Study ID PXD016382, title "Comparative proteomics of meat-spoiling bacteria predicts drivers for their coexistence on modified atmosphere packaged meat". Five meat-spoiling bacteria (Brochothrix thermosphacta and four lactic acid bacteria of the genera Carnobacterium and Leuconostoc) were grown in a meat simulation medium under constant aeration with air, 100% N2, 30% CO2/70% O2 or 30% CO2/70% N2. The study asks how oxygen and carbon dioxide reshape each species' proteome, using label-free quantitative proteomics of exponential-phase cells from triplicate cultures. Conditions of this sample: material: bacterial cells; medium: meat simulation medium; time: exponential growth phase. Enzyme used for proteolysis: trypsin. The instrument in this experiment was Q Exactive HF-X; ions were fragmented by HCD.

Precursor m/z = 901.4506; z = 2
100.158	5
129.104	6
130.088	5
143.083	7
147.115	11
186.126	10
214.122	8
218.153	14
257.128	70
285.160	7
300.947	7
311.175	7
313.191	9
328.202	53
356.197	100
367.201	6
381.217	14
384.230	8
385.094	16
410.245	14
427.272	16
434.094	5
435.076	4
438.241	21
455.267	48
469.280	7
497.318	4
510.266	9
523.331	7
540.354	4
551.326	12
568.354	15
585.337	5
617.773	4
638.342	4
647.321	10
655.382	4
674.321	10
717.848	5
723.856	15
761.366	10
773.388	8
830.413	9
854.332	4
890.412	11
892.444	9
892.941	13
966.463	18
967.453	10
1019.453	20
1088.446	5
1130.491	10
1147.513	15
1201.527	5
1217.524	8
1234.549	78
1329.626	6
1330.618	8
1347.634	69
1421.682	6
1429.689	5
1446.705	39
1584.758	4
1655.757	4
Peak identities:
- 147.115: y1
- 218.153: y2
- 381.217: y3
- 510.266: y4
- 647.321: y5
- 761.366: y6
- 890.412: y7
- 1019.453: y8
- 1147.513: y9
- 1234.549: y10
- 617.773: y10++
- 1347.634: y11
- 674.321: y11++
- 1446.705: y12
- 723.856: y12++
- 773.388: y13++
- 830.413: y14++
- 143.083: b2
- 257.128: b3
- 356.197: b4
- 455.267: b5
- 568.354: b6
- 655.382: b7
- 1421.682: b13
- 1584.758: b14
- 129.104: y1-H2O
- 130.088: y1-NH3
- 1130.491: y9-NH3
- 1217.524: y10-NH3
- 1329.626: y11-H2O
- 1330.618: y11-NH3
- 1429.689: y12-NH3
- 438.241: b5-NH3
- 551.326: b6-NH3
- 328.202: a4
- 427.272: a5
- 540.354: a6
- 892.444: p-H2O++
- 892.941: p-NH3++
- 186.126: internal NV-CO
- 214.122: internal NV
- 285.160: internal ANV
- 313.191: internal NVV
- 384.230: internal ANVV
Proposed peptide: AANVVLSQEENHEYAK (confidence 0.99)
Mods: none | Elemental formula: C77H120N22O28 | Calculated monoisotopic mass: 1800.8642 Da | Residues whose order the peaks leave open: none